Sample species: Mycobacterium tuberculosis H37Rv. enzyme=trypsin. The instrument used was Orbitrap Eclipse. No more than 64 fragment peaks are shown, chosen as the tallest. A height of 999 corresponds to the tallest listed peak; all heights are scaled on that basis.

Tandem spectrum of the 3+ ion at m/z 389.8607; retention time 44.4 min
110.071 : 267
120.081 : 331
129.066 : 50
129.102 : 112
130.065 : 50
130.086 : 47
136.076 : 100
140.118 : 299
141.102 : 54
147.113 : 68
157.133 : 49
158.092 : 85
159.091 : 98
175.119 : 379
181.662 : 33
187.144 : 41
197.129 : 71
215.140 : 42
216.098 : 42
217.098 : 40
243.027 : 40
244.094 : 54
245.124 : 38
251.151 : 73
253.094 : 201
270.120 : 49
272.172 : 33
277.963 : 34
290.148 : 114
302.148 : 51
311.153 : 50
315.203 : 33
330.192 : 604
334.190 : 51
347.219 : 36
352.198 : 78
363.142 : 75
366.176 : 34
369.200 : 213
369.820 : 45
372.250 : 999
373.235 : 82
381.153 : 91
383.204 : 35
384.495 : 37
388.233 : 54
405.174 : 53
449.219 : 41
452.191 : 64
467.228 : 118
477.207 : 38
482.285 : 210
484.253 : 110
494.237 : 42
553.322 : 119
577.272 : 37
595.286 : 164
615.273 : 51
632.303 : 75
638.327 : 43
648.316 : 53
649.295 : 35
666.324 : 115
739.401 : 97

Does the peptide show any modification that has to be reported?
Nope.

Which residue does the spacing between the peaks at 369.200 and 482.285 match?
Gap of 113.085 observed, consistent with residue mass 113.084 for leucine or isoleucine (L/I).

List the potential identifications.
1) NEGQWALGHR (confidence 99%)

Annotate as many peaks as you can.
immonium H	110.071
y1-NH3	158.092
immonium W	159.091
y1	175.119
a2	216.098
b2	244.094
y3	369.200
y4	482.285
y5	553.322
y6	739.401

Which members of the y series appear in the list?
y1, y3, y4, y5 and y6.

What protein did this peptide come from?
Sulfite reductase [ferredoxin] (sir, P9WJ03), residues 11 to 20.

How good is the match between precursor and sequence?
Expected m/z 389.8600; deviation +1.9 ppm.

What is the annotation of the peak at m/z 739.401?
m/z 739.401 is y6: the last 6 residues (WALGHR), charge 1+.